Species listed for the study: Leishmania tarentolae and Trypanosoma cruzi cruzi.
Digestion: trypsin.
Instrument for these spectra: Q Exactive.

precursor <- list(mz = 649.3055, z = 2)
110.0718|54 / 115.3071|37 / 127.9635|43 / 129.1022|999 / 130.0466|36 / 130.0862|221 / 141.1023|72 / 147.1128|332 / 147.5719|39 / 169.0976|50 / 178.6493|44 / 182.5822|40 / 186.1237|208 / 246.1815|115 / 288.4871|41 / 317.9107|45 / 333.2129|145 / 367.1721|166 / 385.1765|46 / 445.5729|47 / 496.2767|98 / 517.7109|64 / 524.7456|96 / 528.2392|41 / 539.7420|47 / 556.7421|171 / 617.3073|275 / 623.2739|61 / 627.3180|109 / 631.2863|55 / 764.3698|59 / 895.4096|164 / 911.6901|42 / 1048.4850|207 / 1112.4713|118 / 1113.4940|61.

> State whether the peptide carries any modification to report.
Yes. Modification(s): oxidation on M6.

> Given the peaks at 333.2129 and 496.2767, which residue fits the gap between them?
Peak-to-peak difference 163.0638; matches tyrosine (Y), residue mass 163.0633.

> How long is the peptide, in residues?
Residues: 12.

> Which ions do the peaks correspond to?
Imm-H at 110.0718; y1-H2O at 129.1022; y1-NH3 at 130.0862; y1 at 147.1128; b2-NH3 at 169.0976; b2 at 186.1237; y2 at 246.1815; y3 at 333.2129; y4 at 496.2767; b10-H2O++ at 517.7109; y10-CH4SO++ at 524.7456; y9++ at 528.2392; y10++ at 556.7421; precursor-CH4SO++ at 617.3073; y5 at 627.3180; y6 at 764.3698; y10-CH4SO at 1048.4850

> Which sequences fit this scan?
GKGGSM(ox)HMYSVK
Posterior probability: 0.98

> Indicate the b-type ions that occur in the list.
b2.

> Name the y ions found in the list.
y1, y2, y3, y4, y5, y6, y9 and y10.

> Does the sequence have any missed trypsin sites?
The number of missed sites is 1: after K2.